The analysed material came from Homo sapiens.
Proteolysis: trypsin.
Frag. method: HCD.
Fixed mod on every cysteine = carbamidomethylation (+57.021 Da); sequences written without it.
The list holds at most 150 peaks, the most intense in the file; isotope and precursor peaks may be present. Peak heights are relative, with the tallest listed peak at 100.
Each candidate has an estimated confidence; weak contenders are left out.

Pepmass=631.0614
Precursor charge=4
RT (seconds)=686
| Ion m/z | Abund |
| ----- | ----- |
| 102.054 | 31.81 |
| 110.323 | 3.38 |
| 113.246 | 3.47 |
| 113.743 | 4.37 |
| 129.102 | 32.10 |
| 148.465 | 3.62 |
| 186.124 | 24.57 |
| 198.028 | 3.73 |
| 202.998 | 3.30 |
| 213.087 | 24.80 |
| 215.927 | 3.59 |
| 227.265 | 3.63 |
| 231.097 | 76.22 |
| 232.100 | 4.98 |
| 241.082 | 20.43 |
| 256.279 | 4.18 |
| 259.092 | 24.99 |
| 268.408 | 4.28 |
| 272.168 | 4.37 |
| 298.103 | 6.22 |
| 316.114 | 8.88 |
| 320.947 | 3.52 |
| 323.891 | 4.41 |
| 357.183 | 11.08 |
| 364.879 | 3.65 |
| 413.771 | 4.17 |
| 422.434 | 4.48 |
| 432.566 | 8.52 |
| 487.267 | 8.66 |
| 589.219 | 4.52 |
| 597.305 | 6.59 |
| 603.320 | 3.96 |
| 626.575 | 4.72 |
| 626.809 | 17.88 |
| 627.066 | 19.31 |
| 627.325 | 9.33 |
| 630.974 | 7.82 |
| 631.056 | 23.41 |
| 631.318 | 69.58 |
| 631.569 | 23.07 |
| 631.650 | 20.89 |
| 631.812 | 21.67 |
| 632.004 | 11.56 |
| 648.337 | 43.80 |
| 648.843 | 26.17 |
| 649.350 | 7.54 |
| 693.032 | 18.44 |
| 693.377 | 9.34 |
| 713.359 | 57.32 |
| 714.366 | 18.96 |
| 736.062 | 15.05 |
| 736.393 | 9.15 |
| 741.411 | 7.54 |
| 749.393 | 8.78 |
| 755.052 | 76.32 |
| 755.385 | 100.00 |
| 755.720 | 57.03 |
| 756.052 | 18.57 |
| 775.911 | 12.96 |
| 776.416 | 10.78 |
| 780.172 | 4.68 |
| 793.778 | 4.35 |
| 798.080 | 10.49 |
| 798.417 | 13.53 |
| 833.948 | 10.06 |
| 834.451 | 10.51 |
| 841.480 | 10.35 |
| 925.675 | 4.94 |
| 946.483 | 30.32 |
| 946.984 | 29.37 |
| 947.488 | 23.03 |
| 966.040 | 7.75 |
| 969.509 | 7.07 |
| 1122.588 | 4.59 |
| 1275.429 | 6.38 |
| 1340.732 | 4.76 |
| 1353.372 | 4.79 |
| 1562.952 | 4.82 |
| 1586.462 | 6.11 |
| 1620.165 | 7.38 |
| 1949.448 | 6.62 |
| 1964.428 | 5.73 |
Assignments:
y(2) +PR	272.168
y(4) +SQ	487.267
y(6) +PE	713.359
y(6)^2+	357.183
y(12)^2+	648.337
y(12)^3+	432.566
y(18)^2+	946.483
y(20)^3+ +GK	693.032
y(22)^3+ +GE	755.052
b(2) +[Acetyl]-SE	259.092
b(3) +G	316.114
b(2)-18	241.082
b(3)-18	298.103
a(1)	102.054
a(2)	231.097
precursor-17^4+	626.809
internal-GK	186.124
a(2) isotope	232.100
precursor-17^4+ isotope	627.066
y(12)^2+ isotope	648.843
y(12)^2+ 2nd isotope	649.350
y(6) isotope	714.366
y(22)^3+ isotope	755.385
y(22)^3+ 2nd isotope	755.720
y(22)^3+ 3rd isotope	756.052
y(18)^2+ isotope	946.984
y(18)^2+ 2nd isotope	947.488
Hits:
* [Acetyl]-SEGEGKPQGEGKPASQAKPESQPR (prob. 0.90)
Mods: acetylation on the N-terminus; Calculated monoisotopic mass: 2520.2205 Da; Mass error: -1.6 ppm; Share of listed intensity explained: 59%; Backbone bonds with an ion: 8 of 23; Protein: Transcription elongation factor A protein-like 3 (TCEAL3, Q969E4); Species: Homo sapiens; Measured neutral mass: 2520.216 Da; Order taken from the database: S1-E2, G5-K6, P7-K12, P13-K18, P19-E20, S21-Q22, P23-R24